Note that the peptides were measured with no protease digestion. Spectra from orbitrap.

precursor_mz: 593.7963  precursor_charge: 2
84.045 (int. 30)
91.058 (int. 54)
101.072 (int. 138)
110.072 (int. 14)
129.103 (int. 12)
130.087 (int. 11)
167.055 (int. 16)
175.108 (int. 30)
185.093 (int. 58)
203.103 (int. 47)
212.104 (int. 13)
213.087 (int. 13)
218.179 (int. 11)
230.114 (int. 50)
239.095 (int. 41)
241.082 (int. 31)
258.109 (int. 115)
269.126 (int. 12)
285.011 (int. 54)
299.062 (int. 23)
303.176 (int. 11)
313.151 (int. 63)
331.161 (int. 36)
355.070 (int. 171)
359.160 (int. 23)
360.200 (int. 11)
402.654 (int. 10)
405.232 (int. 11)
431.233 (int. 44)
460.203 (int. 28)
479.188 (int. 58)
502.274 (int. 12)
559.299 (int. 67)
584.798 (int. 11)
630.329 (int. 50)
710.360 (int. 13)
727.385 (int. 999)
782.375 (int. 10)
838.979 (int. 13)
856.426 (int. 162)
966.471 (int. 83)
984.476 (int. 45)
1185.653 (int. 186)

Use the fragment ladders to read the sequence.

At charge 2+, a precursor m/z of 593.7963 gives a neutral mass of 1185.578 Da.

y ladder as read from the C-terminus, with water plus a proton (19.018) as the base:
y(n) 303.176: +284.158 = maybe Q + R; order not shown
y(n) 360.200: +57.024 = G
y(n) 431.233: +71.033 = A
y(n) 502.274: +71.041 = A
y(n) 559.299: +57.025 = G
y(n) 630.329: +71.030 = A
y(n) 727.385: +97.056 = P
y(n) 856.426: +129.041 = E
y(n) 984.476: +128.050 = Q
From: last y ion; to: whole peptide (MH+); difference: 202.11 = possibly T + T

b ions read from the N-terminal end; the starting point is a proton (1.007):
b2 203.103: +202.096 = maybe A + M, or C + V, or T + T; order not shown
b3 331.161: +128.058 = Q
b4 460.203: +129.042 = E

Together the steps give (202.096 Da)QEPAGAAG(284.158 Da), with each open stretch written as its mass.

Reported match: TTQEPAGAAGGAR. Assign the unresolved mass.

202.096: TT, 202.095 by calculation
284.158: GAR, 284.160 by calculation
Its calculated mass is 1185.574 Da, and the precursor gives 1185.578.

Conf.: very strong
Assigned peaks: imm E-H2O = 84.045 | imm Q = 101.072 | a2 = 175.108 | b2-H2O = 185.093 | b2 = 203.103 | internal TQ-H2O = 212.104 | internal TQ = 230.114 | internal QE = 258.109 | y3 = 303.176 | b3-H2O = 313.151 | b3 = 331.161 | y4 = 360.200 | y5 = 431.233 | b4 = 460.203 | y6 = 502.274 | y7 = 559.299 | precursor-H2O++ = 584.798 | y8 = 630.329 | y9-NH3 = 710.360 | y9 = 727.385 | y10 = 856.426 | y11-H2O = 966.471 | y11 = 984.476